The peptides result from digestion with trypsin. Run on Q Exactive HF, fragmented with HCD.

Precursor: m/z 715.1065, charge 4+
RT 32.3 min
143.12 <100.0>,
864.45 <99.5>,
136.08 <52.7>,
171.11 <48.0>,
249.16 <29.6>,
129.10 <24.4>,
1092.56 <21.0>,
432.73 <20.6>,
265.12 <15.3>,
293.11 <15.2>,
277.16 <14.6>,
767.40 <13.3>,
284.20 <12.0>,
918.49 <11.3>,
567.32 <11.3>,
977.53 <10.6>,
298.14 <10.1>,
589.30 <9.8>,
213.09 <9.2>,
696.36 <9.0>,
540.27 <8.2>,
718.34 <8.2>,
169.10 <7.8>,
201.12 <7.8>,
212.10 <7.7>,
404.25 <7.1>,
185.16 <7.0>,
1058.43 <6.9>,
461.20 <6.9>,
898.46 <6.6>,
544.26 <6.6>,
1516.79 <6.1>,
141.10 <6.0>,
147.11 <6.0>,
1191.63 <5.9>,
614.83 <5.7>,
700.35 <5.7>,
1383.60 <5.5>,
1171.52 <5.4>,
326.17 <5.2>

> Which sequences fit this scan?
1) AVIYEEDYTKEPDLVDIPAEYKEK [0.99]

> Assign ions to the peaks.
y1 = 147.11, y3 = 404.25, y4 = 567.32, y5 = 696.36, y6 = 767.40, y7 = 864.45, y7²⁺ = 432.73, y8 = 977.53, y9 = 1092.56, y10 = 1191.63, y13 = 1516.79, b2 = 171.11, b3 = 284.20, y1-H2O = 129.10, a2 = 143.12, int(PA-CO) = 141.10, int(PA) = 169.10, int(PD) = 213.09, int(IY-CO) = 249.16, int(YT) = 265.12, int(IY) = 277.16, int(YE) = 293.11, int(PAE) = 298.14, int(PDL) = 326.17, int(PAEY) = 461.20, int(PDLVD) = 540.27, int(PAEYK) = 589.30, int(PAEYKE) = 718.34, immonium Y = 136.08

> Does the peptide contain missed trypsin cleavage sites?
2 missed, following K10 and K22.

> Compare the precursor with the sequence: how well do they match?
A theoretical m/z of 715.1062 puts the error at +0.4 ppm.

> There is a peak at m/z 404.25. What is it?
Ion y3 is the peak at m/z 404.25: the last 3 residues (KEK), charge 1+.